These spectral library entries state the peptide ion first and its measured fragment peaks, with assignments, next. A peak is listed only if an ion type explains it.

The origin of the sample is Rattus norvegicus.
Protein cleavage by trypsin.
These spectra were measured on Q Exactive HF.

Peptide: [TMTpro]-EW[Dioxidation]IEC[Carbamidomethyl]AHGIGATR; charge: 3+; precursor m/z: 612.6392
[
110.071 = 804 "imm. H"
158.092 = 50 "y1-NH3"
175.119 = 218 "y1"
181.108 = 32 "int AH-CO"
195.088 = 57 "int HG"
209.103 = 43 "int AH"
259.140 = 62 "y2-NH3"
276.167 = 33 "y2"
305.214 = 74 "cleaved tag"
404.225 = 231 "y4"
434.257 = 107 "b1"
517.309 = 180 "y5"
557.303 = 41 "y6-NH3"
574.331 = 999 "y6"
624.331 = 87 "a2"
652.326 = 599 "b2"
711.390 = 829 "y7"
737.415 = 175 "a3"
765.410 = 383 "b3"
782.426 = 166 "y8"
866.458 = 55 "a4"
894.452 = 412 "b4"
925.430 = 38 "y9-NH3"
942.458 = 137 "y9"
1026.487 = 92 "a5"
1054.484 = 328 "b5"
1097.526 = 54 "a6"
1125.520 = 249 "b6"
1262.579 = 75 "b7"
]
Match confidence: good, 90%

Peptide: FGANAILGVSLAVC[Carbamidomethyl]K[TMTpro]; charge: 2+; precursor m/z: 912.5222
[
120.081 = 178 "imm. F"
186.087 = 67 "int AN"
299.171 = 72 "int NAI"
305.214 = 145 "cleaved tag"
314.146 = 143 "int GANA"
390.177 = 71 "b4"
444.188 = 163 "b5-NH3"
451.320 = 999 "y1"
461.215 = 230 "b5"
546.304 = 102 "a6"
557.271 = 141 "b6-NH3"
574.299 = 142 "b6"
611.350 = 617 "y2"
710.419 = 449 "y3"
781.456 = 539 "y4"
894.541 = 278 "y5"
981.573 = 797 "y6"
1025.578 = 90 "b11-H2O"
1080.642 = 154 "y7"
1137.662 = 763 "y8"
1250.747 = 587 "y9"
]
Match confidence: firm, 99%